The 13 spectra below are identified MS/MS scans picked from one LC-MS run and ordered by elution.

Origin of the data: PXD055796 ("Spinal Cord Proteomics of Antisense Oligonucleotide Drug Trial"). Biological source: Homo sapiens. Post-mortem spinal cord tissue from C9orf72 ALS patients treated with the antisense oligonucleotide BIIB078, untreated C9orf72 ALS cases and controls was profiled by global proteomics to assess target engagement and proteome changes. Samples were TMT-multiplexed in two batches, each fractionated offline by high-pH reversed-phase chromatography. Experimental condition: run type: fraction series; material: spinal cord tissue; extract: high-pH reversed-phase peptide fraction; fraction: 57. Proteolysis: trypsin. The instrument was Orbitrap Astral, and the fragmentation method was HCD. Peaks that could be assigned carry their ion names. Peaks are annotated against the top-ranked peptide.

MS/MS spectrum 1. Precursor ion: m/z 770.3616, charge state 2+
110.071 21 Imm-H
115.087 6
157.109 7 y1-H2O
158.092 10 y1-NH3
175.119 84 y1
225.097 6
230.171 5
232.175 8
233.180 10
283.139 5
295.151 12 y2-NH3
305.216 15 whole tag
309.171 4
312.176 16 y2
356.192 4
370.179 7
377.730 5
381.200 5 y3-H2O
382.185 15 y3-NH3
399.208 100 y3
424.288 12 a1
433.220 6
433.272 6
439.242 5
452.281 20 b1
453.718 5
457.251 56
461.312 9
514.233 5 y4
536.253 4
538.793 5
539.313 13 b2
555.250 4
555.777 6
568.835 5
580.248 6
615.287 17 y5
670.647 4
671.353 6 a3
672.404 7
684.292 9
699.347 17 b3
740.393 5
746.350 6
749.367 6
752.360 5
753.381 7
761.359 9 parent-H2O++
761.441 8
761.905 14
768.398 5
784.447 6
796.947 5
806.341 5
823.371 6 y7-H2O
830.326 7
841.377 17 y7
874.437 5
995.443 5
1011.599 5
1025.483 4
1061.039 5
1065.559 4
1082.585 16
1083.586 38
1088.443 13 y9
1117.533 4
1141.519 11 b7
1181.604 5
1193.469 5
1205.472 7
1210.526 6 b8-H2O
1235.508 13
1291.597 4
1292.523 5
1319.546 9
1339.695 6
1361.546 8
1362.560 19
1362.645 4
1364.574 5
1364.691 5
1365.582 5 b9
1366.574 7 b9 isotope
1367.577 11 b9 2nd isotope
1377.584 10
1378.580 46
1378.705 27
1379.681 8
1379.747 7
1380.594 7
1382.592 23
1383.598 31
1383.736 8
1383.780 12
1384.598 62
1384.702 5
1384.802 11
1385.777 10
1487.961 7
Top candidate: (+304.21)-FSC(+57.02)PETDSHR, probability 99%
Chemical formula: C58[13C]7H99N17[15N]2O22S
Precursor error: -1.4 ppm
Species: Homo sapiens
Residues the ladder does not order: P4-E5

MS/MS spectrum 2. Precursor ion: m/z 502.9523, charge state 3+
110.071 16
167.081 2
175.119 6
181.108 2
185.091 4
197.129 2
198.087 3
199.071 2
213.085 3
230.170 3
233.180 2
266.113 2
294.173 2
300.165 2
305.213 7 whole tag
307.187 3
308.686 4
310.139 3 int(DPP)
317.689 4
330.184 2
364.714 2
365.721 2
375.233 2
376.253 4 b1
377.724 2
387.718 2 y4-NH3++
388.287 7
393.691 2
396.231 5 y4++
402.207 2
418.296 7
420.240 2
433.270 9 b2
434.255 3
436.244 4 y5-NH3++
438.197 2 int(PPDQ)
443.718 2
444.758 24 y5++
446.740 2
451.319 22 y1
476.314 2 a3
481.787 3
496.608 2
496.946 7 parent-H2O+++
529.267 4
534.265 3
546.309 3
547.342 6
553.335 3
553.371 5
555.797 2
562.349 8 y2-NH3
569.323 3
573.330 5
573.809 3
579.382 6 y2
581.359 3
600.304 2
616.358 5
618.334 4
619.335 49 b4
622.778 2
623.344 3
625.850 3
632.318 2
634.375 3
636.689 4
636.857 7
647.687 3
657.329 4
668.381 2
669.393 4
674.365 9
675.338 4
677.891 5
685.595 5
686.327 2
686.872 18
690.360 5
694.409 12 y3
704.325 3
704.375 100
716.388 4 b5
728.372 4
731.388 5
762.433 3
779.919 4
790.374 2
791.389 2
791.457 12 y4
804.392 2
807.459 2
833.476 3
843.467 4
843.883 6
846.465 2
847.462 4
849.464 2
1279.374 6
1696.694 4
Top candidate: (+304.21)-AGADPPDQK(+304.21), probability 99%
Chemical formula: C53[13C]14H109N13[15N]4O21
Precursor error: +1.0 ppm
Species: Homo sapiens
Residues the ladder does not order: A3-D4

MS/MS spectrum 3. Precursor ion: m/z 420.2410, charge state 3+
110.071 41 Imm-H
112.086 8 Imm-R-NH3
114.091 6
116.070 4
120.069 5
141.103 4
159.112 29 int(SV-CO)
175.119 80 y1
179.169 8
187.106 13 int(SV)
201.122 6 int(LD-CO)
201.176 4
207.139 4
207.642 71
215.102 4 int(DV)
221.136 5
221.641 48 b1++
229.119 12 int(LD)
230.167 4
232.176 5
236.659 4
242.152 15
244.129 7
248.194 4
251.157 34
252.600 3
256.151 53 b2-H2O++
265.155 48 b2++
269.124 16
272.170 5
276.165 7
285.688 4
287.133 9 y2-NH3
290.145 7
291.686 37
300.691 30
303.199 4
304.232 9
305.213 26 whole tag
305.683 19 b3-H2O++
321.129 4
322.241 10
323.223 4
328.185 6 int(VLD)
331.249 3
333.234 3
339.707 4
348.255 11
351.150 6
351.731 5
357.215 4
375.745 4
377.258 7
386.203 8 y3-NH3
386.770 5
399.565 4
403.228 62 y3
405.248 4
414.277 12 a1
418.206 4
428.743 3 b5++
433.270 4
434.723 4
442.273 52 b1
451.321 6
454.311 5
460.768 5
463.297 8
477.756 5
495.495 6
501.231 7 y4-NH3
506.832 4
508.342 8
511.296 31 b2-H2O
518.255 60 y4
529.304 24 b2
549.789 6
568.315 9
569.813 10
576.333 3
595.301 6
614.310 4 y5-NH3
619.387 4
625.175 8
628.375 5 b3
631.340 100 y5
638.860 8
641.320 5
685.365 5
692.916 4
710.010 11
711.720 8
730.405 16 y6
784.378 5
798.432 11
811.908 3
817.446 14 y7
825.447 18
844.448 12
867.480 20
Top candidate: (+304.21)-HSVLDVER, probability 99%
Chemical formula: C48[13C]7H92N14[15N]2O17
Precursor error: +0.8 ppm
Species: Homo sapiens
Residues the ladder does not order: V6-E7

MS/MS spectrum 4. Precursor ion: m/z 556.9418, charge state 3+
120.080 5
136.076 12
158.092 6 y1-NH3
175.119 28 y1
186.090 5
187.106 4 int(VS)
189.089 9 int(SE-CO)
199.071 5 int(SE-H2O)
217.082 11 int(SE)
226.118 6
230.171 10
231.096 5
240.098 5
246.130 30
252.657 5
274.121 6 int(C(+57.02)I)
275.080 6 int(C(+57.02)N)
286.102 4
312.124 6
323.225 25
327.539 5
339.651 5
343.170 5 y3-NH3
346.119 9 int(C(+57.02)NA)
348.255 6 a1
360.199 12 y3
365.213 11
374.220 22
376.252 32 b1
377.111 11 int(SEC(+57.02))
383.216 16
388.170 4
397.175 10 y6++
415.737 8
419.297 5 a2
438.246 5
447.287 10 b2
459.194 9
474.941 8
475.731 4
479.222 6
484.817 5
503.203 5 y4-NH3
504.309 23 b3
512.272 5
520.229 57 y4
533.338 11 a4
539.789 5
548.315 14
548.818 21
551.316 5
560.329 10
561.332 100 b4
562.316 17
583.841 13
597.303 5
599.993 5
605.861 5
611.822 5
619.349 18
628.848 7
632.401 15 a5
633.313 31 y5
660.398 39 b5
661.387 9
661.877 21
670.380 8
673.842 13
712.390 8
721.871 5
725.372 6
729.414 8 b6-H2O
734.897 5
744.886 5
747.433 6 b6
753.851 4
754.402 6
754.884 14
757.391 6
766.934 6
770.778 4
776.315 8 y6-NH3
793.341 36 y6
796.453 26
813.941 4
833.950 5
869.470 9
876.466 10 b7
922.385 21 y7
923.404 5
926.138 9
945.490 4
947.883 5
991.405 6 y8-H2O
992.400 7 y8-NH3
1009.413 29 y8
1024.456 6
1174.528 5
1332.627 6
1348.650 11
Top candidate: (+304.21)-AAGGVSEC(+57.02)IC(+57.02)NAR, probability 99%
Chemical formula: C60[13C]7H114N20[15N]2O23S2
Precursor error: -0.5 ppm
Species: Homo sapiens
Residues the ladder does not order: N11-A12

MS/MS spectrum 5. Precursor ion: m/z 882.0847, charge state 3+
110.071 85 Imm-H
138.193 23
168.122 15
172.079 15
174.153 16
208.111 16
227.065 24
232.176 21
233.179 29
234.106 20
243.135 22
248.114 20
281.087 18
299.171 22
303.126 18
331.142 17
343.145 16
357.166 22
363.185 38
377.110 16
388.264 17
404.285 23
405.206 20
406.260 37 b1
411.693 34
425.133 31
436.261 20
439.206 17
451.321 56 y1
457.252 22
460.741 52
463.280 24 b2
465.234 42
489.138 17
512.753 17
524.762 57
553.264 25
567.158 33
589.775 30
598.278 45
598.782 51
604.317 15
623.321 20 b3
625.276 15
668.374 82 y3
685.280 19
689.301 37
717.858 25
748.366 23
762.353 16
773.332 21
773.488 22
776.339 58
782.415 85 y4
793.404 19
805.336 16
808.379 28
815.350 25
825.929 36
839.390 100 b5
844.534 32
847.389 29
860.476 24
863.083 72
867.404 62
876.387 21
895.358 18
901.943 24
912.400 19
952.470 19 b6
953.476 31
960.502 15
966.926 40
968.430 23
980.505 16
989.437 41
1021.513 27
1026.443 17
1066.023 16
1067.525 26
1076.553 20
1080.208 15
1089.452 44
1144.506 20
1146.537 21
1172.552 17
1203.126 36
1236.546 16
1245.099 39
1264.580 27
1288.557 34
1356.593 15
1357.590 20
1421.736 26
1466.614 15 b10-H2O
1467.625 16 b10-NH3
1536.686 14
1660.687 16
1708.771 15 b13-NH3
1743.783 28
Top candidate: (+304.21)-TGC(+57.02)TDINEC(+57.02)EIGAHNC(+57.02)GK(+304.21), probability 90%
Chemical formula: C94[13C]14H176N28[15N]4O38S3
Precursor error: -0.5 ppm
Species: Homo sapiens
Residues the ladder does not order: T4-D5, N7-H14, C16-G17

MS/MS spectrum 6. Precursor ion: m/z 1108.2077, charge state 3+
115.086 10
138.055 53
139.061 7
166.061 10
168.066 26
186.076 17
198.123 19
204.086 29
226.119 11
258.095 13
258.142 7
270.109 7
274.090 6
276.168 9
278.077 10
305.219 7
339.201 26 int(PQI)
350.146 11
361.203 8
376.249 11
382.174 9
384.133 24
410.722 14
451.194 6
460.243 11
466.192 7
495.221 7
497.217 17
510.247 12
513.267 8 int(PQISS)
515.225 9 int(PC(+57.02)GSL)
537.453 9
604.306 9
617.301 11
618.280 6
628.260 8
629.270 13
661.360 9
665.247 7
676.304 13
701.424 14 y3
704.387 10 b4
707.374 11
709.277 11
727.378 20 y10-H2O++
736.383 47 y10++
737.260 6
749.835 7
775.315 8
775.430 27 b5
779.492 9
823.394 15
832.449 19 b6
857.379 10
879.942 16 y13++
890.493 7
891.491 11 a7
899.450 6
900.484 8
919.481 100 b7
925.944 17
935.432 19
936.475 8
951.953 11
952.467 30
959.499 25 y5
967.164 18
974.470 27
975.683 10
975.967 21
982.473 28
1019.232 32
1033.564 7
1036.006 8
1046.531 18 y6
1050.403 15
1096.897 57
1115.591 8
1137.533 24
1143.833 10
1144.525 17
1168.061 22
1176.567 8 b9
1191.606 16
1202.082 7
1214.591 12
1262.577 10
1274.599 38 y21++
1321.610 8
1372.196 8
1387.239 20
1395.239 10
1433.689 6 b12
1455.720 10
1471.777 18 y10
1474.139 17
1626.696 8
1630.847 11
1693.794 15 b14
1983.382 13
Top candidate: (+304.21)-NEGVAGSPC(+57.02)GSLMEGTPQISSEESYK(+304.21), probability 90%
Chemical formula: C127[13C]14H226N32[15N]4O51S2
Precursor error: +0.7 ppm
Species: Homo sapiens
Residues the ladder does not order: N1-V4, P8-C9, G10-L12, G15-T16, P17-S20, S24-K26

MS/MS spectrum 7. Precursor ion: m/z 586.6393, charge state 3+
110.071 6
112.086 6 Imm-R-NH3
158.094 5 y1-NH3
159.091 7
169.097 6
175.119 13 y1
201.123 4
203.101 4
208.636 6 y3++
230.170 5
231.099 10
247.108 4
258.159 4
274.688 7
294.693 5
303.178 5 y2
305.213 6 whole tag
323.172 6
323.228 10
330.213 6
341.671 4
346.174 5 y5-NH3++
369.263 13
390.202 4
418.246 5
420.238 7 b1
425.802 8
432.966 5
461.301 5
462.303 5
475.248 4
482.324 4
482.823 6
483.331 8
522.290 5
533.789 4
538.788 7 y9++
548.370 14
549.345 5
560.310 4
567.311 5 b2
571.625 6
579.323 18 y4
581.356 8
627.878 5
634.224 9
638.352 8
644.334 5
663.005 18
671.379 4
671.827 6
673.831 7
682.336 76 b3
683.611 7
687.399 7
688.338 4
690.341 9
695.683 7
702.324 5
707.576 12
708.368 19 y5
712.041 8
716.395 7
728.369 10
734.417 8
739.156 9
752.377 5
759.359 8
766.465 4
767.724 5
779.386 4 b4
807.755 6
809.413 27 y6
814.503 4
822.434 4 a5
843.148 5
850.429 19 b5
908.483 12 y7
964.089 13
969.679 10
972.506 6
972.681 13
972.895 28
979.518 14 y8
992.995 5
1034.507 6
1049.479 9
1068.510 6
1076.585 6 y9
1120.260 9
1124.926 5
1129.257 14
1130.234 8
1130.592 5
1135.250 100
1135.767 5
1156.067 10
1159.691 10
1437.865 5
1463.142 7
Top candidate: (+304.21)-DFDPAVTEYIQR, probability 99%
Chemical formula: C73[13C]7H121N17[15N]2O25
Precursor error: +0.2 ppm
Species: Homo sapiens
Residues the ladder does not order: none

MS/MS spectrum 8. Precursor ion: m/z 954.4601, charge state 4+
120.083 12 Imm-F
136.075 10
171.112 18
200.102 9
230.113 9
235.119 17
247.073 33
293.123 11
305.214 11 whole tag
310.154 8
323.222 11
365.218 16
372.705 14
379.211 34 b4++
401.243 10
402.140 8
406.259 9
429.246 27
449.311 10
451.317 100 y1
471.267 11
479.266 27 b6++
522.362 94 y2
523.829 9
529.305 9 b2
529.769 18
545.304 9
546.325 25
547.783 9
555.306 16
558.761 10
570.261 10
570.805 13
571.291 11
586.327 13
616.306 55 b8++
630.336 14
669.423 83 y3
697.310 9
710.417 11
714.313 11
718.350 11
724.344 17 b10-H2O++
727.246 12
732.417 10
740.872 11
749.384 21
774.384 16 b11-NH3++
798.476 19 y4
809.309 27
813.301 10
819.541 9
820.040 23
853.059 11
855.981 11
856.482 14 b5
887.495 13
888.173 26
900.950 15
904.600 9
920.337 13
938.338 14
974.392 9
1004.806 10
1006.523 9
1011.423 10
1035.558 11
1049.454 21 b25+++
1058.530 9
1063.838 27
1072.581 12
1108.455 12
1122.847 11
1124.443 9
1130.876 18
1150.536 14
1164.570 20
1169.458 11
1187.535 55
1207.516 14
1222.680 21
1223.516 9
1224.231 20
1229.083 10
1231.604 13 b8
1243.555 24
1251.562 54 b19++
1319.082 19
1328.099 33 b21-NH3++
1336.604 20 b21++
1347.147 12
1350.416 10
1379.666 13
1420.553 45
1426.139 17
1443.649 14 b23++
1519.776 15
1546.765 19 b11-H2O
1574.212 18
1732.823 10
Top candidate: (+304.21)-HSVEVTNC(+57.02)FSVPHNESEDEVAVDMEFAK(+304.21), probability 90%
Chemical formula: C152[13C]14H254N38[15N]4O56S2
Precursor error: +0.0 ppm
Species: Homo sapiens
Residues the ladder does not order: H1-S2, V3-E4, N7-C8, F9-E19, V20-A21, V22-D23

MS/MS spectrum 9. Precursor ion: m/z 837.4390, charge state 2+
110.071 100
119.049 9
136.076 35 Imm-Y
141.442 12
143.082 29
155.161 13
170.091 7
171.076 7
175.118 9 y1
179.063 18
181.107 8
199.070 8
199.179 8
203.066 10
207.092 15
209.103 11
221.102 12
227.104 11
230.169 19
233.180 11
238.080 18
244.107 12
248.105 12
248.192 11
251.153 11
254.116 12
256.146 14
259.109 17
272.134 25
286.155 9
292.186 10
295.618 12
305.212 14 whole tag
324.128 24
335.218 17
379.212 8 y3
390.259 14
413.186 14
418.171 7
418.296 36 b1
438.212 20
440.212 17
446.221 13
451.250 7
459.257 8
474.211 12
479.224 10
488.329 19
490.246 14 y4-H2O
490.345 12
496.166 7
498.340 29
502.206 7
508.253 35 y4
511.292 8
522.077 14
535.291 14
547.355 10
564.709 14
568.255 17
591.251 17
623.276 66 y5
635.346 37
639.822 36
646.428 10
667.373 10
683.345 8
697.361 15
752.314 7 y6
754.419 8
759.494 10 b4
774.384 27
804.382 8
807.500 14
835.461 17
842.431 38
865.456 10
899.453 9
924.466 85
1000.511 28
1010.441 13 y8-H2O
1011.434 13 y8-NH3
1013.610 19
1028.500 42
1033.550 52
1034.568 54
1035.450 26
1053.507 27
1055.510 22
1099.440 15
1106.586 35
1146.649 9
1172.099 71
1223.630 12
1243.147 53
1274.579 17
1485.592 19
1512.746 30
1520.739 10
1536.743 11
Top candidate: (+304.21)-IEVLYEDEGFR, probability 90%
Chemical formula: C70[13C]7H117N15[15N]2O24
Precursor error: +0.1 ppm
Species: Homo sapiens
Residues the ladder does not order: E2-L4, G9-F10

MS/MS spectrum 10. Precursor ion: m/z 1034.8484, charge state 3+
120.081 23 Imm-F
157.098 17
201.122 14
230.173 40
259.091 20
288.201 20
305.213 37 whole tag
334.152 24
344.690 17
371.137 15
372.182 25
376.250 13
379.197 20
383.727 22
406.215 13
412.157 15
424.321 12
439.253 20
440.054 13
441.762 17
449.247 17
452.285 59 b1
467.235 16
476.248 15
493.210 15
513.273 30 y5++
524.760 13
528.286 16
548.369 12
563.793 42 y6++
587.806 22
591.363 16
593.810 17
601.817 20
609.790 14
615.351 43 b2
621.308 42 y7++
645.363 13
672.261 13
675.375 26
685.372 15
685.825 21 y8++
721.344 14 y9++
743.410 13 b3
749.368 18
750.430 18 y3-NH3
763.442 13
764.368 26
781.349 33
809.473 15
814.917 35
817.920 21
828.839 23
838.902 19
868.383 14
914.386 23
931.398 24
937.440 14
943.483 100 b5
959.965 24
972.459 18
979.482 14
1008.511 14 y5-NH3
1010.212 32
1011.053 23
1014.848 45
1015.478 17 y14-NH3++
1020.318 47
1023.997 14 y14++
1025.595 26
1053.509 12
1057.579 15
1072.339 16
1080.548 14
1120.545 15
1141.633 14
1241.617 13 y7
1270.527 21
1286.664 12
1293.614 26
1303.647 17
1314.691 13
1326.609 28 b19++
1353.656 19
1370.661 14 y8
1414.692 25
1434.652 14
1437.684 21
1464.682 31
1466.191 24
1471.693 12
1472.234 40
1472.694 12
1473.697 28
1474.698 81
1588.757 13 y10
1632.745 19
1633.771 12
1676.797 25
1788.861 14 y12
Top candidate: (+304.21)-FYQAELEELSFAEDTEEC(+57.02)RK(+304.21), probability 99%
Chemical formula: C124[13C]14H210N28[15N]4O46S
Precursor error: +2.7 ppm
Species: Homo sapiens
Residues the ladder does not order: A4-E5, L9-S10, E16-R19

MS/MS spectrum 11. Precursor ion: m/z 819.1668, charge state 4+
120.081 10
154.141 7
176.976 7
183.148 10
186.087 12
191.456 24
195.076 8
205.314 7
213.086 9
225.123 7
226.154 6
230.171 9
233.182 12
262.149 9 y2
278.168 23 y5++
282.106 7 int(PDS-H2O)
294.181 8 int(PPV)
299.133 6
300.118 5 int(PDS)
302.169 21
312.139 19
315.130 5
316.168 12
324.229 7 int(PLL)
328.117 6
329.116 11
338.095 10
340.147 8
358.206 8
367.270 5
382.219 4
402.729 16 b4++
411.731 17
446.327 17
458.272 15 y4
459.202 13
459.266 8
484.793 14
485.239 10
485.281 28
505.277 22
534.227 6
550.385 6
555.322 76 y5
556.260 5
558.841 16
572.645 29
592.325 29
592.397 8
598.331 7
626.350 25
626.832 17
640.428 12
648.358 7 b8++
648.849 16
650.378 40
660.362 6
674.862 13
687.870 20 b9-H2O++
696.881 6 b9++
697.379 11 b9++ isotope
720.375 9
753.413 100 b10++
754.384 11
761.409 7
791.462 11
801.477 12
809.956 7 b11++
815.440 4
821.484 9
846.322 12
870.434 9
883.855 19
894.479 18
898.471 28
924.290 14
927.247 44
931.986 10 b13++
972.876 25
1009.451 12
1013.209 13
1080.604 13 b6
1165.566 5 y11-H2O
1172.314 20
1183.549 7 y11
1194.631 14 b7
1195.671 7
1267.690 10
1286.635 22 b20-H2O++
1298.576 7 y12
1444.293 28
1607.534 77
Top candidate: (+304.21)-RLDDYLNTPLLDEIDPDSAEEPPVSR, probability 99%
Chemical formula: C136[13C]7H226N34[15N]2O51
Precursor error: +0.2 ppm
Species: Homo sapiens
Residues the ladder does not order: R1-D4, Y5-L6, D12-E13, P16-E21, P23-V24, S25-R26

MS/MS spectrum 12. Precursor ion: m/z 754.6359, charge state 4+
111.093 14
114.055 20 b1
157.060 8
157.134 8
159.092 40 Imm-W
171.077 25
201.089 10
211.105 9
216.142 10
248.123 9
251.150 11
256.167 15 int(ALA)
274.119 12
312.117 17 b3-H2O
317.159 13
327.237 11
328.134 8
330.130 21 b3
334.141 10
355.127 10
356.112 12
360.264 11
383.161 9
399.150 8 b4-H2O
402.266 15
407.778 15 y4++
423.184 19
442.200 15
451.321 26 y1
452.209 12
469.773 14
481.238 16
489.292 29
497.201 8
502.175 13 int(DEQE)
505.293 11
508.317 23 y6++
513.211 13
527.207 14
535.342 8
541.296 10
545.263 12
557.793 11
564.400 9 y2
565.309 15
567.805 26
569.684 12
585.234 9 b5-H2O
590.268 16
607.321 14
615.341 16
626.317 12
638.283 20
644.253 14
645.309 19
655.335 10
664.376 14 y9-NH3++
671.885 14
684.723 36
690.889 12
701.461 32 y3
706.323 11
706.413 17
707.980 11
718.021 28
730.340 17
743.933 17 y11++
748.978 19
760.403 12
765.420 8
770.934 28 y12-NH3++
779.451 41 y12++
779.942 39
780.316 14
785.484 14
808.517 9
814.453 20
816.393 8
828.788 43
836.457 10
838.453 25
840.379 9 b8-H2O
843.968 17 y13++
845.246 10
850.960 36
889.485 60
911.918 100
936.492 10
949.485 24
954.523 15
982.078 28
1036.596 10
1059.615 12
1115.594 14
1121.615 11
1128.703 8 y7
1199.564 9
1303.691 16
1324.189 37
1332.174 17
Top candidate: (+42.01)-ATDSWALAVDEQEAAAESLSNLHLK(+304.21), probability 90%
Chemical formula: C125[13C]7H208N32[15N]2O46
Precursor error: -0.4 ppm
Species: Homo sapiens
Residues the ladder does not order: T2-D3, S4-Q12, A15-S18, S20-N21

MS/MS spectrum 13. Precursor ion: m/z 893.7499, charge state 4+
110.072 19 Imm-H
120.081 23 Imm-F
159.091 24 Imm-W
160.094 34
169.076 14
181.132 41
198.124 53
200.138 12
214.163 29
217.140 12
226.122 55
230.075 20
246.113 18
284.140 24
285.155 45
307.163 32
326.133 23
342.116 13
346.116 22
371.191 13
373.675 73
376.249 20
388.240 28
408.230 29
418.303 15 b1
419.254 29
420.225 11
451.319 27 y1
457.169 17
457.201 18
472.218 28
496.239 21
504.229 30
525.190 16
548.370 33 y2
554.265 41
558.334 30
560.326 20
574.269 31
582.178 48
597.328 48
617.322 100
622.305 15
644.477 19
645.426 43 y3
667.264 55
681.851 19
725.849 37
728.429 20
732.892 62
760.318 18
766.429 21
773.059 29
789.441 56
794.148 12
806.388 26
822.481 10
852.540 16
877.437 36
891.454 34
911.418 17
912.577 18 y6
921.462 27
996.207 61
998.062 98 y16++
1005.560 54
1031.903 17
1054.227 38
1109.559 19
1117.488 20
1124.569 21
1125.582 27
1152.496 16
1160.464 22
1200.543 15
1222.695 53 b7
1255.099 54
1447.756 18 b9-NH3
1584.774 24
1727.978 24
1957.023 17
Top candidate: (+304.21)-LYWLQVDNQLPGAMFPVVFHPVAPPK(+304.21), probability 90%
Chemical formula: C160[13C]14H261N35[15N]4O39S
Precursor error: -0.2 ppm
Species: Homo sapiens
Residues the ladder does not order: Y2-D7, N8-L10, P11-H20, P21-A23